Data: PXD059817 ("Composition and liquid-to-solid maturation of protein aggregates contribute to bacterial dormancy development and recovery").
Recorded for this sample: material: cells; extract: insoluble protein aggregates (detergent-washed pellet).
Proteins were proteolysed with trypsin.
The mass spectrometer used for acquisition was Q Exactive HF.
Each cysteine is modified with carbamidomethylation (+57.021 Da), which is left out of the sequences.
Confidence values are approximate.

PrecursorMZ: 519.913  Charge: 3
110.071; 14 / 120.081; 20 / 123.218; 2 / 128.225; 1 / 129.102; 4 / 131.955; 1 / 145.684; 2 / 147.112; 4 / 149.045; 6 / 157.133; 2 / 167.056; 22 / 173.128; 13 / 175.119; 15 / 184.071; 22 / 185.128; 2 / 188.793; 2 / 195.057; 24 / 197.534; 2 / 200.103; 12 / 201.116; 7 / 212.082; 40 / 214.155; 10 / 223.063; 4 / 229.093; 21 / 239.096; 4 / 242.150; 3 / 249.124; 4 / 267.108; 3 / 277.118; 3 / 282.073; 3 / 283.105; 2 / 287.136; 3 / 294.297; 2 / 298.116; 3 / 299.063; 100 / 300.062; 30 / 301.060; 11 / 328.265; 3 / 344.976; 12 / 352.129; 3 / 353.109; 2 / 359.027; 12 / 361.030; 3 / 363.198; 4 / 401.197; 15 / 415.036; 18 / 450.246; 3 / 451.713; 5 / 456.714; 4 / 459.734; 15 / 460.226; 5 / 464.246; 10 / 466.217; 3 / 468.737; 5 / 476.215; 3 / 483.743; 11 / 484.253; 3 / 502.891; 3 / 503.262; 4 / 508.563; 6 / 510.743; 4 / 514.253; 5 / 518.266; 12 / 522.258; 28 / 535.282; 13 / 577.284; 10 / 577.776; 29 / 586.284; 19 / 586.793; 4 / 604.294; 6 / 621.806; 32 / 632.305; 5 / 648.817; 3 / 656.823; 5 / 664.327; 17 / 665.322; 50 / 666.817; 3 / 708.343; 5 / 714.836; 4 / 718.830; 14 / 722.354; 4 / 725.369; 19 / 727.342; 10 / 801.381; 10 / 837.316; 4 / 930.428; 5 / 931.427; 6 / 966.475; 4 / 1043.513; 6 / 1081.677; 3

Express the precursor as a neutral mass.
The expression (m/z − 1.00728) × 3 evaluates to 1556.717 Da.

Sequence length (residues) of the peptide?
The peptide has 14 residues.

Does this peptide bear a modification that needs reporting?
No reportable modification.

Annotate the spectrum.
immonium H 110.071 | y1 175.119 | b2 229.093 | internal SAQ 287.136 | b3-H2O 298.116 | y3 363.198 | y7++ 401.197 | y8-H2O++ 456.714 | y4 464.246 | y9++ 522.258 | y5 535.282 | y10-H2O++ 577.284 | y10-NH3++ 577.776 | y10++ 586.284 | y11++ 621.806 | y6 664.327 | y12++ 665.322 | y13++ 722.354 | y7 801.381 | y8 930.428 | y9 1043.513

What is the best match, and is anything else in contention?
NNSAQLEHEATTSR
Reliability: 99%